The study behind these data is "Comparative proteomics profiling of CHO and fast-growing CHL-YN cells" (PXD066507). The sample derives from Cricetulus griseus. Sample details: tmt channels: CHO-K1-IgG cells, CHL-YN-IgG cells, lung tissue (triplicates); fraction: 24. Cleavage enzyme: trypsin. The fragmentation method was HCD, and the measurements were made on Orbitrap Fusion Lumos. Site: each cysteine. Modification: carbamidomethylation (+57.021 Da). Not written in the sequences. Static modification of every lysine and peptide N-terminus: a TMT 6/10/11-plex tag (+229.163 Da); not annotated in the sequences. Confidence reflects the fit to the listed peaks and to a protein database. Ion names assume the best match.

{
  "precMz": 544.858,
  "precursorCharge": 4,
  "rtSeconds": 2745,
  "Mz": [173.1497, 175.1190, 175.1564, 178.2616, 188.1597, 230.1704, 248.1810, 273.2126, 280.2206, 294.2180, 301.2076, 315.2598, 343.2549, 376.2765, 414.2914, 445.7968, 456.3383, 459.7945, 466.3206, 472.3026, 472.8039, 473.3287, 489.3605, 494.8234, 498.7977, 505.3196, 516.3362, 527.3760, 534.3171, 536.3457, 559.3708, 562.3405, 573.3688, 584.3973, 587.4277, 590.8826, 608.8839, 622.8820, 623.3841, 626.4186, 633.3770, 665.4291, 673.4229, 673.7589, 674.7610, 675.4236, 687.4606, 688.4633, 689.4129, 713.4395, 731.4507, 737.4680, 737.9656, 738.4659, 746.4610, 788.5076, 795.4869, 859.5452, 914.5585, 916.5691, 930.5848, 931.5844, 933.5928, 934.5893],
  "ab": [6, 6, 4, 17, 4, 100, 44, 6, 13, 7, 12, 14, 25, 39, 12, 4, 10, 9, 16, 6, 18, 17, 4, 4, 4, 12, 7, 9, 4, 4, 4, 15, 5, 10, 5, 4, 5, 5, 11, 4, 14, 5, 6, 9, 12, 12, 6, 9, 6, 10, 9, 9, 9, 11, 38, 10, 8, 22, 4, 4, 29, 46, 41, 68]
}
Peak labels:
- y1, 376.2765
- y2, 473.3287
- y4^2, 466.3206
- y6^2, 573.3688
- y8^2, 665.4291
- y10^2, 795.4869
- b1, 587.4277
- b1^2, 294.2180
- b4^2, 459.7945
- b5^2, 516.3362
- b7^2, 623.3841
- tag ion, 230.1704
Top candidate: KPYAIVDTKPK
Posterior probability: 0.90
Mods: only the fixed ones; Calculated mass: 2175.3803 Da; Explained intensity: 25%; Bonds covered: 7 of 10; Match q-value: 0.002; Observed mass: 2175.403 Da; Order not shown by the fragments: P2-Y3, V6-D7, T8-K9